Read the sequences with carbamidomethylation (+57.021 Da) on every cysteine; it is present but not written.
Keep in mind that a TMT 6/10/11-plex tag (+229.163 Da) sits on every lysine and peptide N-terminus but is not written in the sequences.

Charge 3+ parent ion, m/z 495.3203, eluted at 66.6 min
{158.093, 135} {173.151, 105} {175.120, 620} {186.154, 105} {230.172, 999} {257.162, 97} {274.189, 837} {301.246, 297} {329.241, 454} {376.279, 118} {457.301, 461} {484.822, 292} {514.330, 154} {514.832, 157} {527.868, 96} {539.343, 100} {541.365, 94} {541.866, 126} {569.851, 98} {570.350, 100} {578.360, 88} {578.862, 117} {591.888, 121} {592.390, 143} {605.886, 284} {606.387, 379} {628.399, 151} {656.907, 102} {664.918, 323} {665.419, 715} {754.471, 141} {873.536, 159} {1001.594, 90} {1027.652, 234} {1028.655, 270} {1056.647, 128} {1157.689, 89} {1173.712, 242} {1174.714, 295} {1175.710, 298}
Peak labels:
m/z 175.120: y1
m/z 274.189: y2
m/z 1027.652: y7
m/z 514.330: y7++
m/z 578.360: y8++
m/z 329.241: b1
m/z 457.301: b2
m/z 484.822: b5++
m/z 541.365: b6++
m/z 605.886: b7++
m/z 158.093: y1-NH3
m/z 257.162: y2-NH3
m/z 569.851: y8-NH3++
m/z 301.246: a1
m/z 754.471: int. PGKLE
m/z 230.172: intact tag
m/z 514.832: y7++ 13C
m/z 541.866: b6++ 13C
m/z 570.350: y8-NH3++ 13C
m/z 578.862: y8++ 13C
m/z 606.387: b7++ 13C
m/z 1028.655: y7 13C
Rank 1: VQPGKLEVR
Probability: 0.99
Could also be: -
Modifications: only the fixed ones; Molecular formula: C61[13C]8H120N16[15N]2O17; Monoisotopic mass: 1482.9288 Da; Mass error: +6.9 ppm; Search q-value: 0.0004; Taxon: Desulfitobacterium hafniense

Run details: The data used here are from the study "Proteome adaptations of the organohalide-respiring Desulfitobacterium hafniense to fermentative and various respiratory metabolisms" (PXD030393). The sample was sourced from Desulfitobacterium hafniense DCB-2. The sample: strain: DCB-2; material: cells; extract: OFF-Gel peptide fraction; fraction: 12. Peptides were produced with trypsin as the protease. MS instrument: Orbitrap Fusion Lumos | fragmentation: HCD.